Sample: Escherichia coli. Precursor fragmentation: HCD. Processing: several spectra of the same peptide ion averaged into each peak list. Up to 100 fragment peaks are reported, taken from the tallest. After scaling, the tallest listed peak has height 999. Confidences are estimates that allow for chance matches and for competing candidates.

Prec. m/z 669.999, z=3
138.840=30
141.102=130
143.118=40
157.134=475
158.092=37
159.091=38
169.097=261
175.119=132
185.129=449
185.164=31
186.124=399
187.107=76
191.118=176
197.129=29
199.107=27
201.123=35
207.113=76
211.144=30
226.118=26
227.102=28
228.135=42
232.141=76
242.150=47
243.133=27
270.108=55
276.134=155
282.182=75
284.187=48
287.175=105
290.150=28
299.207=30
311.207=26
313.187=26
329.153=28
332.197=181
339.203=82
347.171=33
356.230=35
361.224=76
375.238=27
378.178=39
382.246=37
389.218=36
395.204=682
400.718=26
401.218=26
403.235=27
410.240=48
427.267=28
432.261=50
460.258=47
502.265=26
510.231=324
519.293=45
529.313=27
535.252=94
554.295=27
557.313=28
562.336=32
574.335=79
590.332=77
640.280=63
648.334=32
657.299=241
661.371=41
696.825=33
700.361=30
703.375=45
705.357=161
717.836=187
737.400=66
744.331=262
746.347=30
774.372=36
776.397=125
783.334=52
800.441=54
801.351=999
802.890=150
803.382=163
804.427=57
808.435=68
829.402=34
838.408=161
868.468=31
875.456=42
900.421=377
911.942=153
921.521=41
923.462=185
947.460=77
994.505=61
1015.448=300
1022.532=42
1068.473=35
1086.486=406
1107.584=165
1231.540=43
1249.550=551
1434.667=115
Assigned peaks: 175.119 (y1 +R), 232.141 (y2 +G), 395.204 (y3 +Y), 510.231 (y4 +D), 657.299 (y5 +F), 329.153 (y5++), 744.331 (y6 +S), 801.351 (y7 +G), 900.421 (y8 +V), 1015.448 (y9 +D), 1086.486 (y10 +A), 1249.550 (y11 +Y), 803.382 (y14++ +GLK[+58.0055]), 185.129 (b2 +LA), 332.197 (b3 +F), 403.235 (b4 +A), 460.258 (b5 +G), 158.092 (y1-NH3), 378.178 (y3-NH3), 1068.473 (y10-H2O), 1231.540 (y11-H2O), 157.134 (a2), 375.238 (a4), 432.261 (a5), 242.150 (int AGL), 276.134 (int FAG), 290.150 (int AFA), 347.171 (int AFAG), 389.218 (int FAGL)
Best candidate: LAFAGLK[+58.0055]YADVGSFDYGR
Chance of being right: 99%
Next best: none in contention
Molecular formula: C93H134N22O28
Calculated monoisotopic mass: 2006.9738 Da
Bonds covered: 15 of 17
Protein: Outer membrane porin F (ompF, P02931)
Protein positions: 105-122
Protein's organism: Escherichia coli
Stretches of unproven order: L1-A2, L6-K7